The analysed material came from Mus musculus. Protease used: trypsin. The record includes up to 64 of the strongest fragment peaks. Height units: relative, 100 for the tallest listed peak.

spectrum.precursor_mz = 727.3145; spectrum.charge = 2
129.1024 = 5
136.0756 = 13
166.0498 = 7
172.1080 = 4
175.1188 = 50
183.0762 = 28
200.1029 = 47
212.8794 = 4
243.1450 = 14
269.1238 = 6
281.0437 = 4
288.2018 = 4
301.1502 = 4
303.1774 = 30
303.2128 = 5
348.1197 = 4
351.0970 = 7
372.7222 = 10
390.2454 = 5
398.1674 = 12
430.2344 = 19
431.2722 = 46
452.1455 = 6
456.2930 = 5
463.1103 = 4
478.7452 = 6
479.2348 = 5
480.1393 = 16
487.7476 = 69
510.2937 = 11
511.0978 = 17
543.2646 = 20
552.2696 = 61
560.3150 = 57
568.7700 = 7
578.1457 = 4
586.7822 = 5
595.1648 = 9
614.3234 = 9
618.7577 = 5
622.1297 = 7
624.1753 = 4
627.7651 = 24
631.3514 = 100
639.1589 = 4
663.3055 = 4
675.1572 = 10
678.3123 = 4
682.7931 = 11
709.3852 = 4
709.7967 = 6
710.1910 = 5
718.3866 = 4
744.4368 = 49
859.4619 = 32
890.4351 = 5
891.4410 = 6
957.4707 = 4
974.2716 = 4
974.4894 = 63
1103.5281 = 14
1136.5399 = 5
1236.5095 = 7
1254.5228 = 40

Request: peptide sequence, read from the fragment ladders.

Charge 2+ and m/z 727.3145 put the neutral mass of the precursor at 1452.614 Da.

y series, C-terminal residue first, counted from water plus a proton (19.018):
y1 175.1188: +156.1010 = R
y2 303.1774: +128.0586 = Q
y3 431.2722: +128.0948 = K
y4 560.3150: +129.0428 = E
y5 631.3514: +71.0364 = A
y6 744.4368: +113.0854 = L/I
y7 859.4619: +115.0251 = D
y8 974.4894: +115.0275 = D
y9 1103.5281: +129.0387 = E
y10 1254.5228: +150.9947 = C(+47.98)
Going from the last y ion to the whole peptide (MH+): 199.10 = a mass that would fit A + Q

Beginning at a proton (1.007), read the b ions from the N-terminus:
b2 200.1029: +199.0956 = a mass that would fit A + Q
b3 351.0970: +150.9941 = C(+47.98)
b4 480.1393: +129.0423 = E
b5 595.1648: +115.0255 = D
b6 710.1910: +115.0262 = D

What the steps support is [199.0956]C(+47.98)EDDLAEKQR; they leave the rest open. L stands for leucine or isoleucine, which have the same mass.

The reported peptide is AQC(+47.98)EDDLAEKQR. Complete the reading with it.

199.0956 = AQ (calculated 199.096)
Total: 1452.615 Da calculated, 1452.614 Da from the precursor.

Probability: 0.90
Peak identities: 631.35 = y5; 487.75 = y8^2+; 974.49 = y8; 552.27 = y9^2+; 560.32 = y4; 175.12 = y1; 744.44 = y6; 200.10 = b2; 431.27 = y3; 1254.52 = y10; 859.46 = y7; 303.18 = y2; 183.08 = b2-NH3; 627.77 = y10^2+; 543.26 = y9-H2O^2+; 430.23 = y7^2+; 511.10 = int. C(+47.98)EDD; 480.14 = b4; 1103.53 = y9; 682.79 = y11-H2O^2+; 372.72 = y6^2+; 595.16 = b5; 614.32 = y5-NH3; 1236.51 = y10-H2O; 351.10 = b3; 452.15 = a4; 478.75 = y8-H2O^2+; 479.23 = y8-NH3^2+; 618.76 = y10-H2O^2+; 710.19 = b6; 172.11 = a2; 281.04 = int. C(+47.98)E; 957.47 = y8-NH3; 463.11 = b4-NH3